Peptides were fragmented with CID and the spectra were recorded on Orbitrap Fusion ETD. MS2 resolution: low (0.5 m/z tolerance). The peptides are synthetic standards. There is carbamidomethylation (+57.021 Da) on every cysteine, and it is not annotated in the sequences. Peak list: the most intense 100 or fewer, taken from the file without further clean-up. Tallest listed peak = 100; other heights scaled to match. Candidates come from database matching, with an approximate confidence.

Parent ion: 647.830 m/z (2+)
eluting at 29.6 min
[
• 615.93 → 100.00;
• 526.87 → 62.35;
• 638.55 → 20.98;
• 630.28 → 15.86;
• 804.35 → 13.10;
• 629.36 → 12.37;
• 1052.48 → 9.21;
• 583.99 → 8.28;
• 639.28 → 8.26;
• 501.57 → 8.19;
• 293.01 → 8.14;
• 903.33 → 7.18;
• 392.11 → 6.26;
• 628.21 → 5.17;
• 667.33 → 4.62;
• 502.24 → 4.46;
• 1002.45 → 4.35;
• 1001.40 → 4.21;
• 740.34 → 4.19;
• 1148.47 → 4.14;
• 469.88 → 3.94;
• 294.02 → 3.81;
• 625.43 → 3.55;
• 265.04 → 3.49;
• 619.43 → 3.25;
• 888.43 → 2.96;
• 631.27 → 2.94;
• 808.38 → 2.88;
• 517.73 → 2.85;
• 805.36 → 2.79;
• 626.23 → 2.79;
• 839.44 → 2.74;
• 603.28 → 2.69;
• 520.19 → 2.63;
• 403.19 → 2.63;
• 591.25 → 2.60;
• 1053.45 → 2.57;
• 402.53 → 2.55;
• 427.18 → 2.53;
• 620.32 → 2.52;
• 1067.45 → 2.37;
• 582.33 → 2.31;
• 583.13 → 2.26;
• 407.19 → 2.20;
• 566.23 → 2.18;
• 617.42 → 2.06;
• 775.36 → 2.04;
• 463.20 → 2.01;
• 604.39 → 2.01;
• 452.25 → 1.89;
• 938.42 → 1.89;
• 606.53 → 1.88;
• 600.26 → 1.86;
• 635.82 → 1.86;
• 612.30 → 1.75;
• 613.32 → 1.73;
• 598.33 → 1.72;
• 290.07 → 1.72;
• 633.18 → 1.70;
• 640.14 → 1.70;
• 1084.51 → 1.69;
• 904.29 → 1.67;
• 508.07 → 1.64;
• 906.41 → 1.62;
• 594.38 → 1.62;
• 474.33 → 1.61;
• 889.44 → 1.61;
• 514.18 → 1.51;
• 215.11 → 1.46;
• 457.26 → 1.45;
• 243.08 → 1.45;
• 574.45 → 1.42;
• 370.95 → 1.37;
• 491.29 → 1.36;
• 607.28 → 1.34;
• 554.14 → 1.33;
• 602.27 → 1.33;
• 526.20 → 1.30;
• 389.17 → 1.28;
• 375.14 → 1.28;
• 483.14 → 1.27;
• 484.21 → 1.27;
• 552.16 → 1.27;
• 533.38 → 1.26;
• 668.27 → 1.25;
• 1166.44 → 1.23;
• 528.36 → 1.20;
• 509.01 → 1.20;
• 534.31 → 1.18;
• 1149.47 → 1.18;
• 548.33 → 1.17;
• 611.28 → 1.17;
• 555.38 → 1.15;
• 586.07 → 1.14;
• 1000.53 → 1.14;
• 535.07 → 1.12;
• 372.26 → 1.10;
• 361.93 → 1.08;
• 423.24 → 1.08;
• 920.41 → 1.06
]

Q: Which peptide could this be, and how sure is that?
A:
1. YEVVHM[Oxidation]LLM[Oxidation]K: very strong, 99%

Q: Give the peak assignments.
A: a2 = 265.04 | b2 = 293.01 | y2 = 294.02 | b3 = 392.11 | y3 = 407.19 | a4 = 463.20 | y8++ or b8++ = 501.57 | y4-H2O = 502.24 | y4 = 520.19 | b5 = 628.21 | parent-H2O++ = 638.55 | y5 = 667.33 | y5 13C = 668.27 | b6 = 775.36 | y6 = 804.35 | y6 13C = 805.36 | b7 = 888.43 | b7 13C = 889.44 | y7 = 903.33 | y7 13C = 904.29 | b8 = 1001.40 | y8 = 1002.45 | b9 = 1148.47 | b9 13C = 1149.47

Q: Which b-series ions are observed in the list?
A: b2, b3, b5, b6, b7, b8 and b9.